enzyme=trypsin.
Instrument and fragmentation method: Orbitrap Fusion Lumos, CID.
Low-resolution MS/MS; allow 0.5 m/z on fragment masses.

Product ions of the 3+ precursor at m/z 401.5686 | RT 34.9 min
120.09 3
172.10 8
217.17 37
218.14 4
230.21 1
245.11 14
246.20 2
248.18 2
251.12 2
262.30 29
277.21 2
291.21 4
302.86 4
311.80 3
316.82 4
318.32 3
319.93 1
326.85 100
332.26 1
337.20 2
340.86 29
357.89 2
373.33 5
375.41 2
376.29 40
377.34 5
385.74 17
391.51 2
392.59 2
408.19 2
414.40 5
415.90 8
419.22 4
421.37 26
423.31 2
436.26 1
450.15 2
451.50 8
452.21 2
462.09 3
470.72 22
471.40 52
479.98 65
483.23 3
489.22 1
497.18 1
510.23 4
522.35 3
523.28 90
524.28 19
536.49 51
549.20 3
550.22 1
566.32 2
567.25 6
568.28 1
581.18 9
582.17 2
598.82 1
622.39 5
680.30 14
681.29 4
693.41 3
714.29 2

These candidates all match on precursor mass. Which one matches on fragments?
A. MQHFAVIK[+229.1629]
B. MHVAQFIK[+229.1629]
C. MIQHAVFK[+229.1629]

C, peptide MIQHAVFK[+229.1629]. Matching the b and y ions to the spectrum gives 7 for A, 9 for B and 17 for C.

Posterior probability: 0.99
Marked peaks: 376.29 = y1 +K[+229.1629] | 523.28 = y2 +F | 262.30 = y2++ | 622.39 = y3 +V | 311.80 = y3++ | 693.41 = y4 +A | 415.90 = y5++ +H | 479.98 = y6++ +Q | 536.49 = y7++ +I | 245.11 = b2 +MI | 510.23 = b4 +QH | 581.18 = b5 +A | 291.21 = b5++ | 680.30 = b6 +V | 340.86 = b6++ | 414.40 = b7++ +F | 217.17 = a2 | 120.09 = imm. F | 377.34 = y1 isotope | 524.28 = y2 isotope | 582.17 = b5 isotope | 681.29 = b6 isotope